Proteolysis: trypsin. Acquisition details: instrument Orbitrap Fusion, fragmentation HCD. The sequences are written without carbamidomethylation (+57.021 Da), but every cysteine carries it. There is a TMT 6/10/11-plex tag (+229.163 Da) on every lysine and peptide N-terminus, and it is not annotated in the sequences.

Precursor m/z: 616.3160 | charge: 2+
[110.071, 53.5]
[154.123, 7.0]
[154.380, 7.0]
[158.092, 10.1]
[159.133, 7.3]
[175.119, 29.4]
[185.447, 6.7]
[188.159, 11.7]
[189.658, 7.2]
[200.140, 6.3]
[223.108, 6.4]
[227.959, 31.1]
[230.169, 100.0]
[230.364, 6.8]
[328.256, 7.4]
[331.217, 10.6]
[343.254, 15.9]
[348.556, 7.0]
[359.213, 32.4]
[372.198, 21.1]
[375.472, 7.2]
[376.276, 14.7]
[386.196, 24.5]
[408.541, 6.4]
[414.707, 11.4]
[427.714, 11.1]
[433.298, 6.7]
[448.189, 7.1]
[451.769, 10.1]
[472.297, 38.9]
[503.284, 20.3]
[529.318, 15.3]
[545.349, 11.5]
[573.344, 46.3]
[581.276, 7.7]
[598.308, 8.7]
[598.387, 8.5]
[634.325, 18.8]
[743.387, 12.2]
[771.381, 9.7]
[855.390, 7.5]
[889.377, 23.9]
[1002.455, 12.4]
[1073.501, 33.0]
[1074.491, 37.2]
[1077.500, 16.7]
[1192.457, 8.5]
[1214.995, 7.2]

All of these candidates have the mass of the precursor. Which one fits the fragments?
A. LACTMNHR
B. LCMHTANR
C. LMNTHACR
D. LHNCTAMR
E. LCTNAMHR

The answer is B.

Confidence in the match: fairly high
What each peak is: 230.17 whole tag; 110.07 imm H; 175.12 y1; 386.20 b4^2; 889.38 y7; 503.28 b2; 634.33 b3; 343.25 b1; 743.39 a4; 427.71 b5-H2O^2; 158.09 y1-NH3; 771.38 b4; 598.31 y5; 581.28 y5-NH3